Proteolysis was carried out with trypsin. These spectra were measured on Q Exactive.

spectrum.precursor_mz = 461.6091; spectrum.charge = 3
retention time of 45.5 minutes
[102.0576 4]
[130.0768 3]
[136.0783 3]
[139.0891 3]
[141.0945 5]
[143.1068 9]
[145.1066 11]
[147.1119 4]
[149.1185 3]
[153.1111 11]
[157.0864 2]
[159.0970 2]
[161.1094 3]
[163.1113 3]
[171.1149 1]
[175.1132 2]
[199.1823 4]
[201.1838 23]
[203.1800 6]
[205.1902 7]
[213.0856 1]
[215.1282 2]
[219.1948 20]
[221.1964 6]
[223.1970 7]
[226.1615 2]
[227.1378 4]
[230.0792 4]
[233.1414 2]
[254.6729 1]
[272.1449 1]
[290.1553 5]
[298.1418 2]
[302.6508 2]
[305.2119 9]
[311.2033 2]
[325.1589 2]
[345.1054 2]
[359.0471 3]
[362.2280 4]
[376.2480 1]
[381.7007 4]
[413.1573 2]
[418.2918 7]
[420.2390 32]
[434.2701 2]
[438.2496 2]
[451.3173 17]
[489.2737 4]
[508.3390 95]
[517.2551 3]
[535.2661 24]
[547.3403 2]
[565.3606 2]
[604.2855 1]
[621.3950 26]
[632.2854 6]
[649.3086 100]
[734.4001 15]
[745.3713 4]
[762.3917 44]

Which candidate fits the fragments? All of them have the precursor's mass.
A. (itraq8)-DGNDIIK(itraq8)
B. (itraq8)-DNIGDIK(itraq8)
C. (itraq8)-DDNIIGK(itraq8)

Result: C, (itraq8)-DDNIIGK(itraq8).

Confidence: 0.99
Fragment assignments: b3 at 649.3086 | y2 at 508.3390 | b4 at 762.3917 | b1 at 420.2390 | b2 at 535.2661 | y1 at 451.3173 | a4 at 734.4001 | cleaved tag at 305.2119 | b3-NH3 at 632.2854 | b4-NH3 at 745.3713 | b2-H2O at 517.2551 | y1^2 at 226.1615 | y2^2 at 254.6729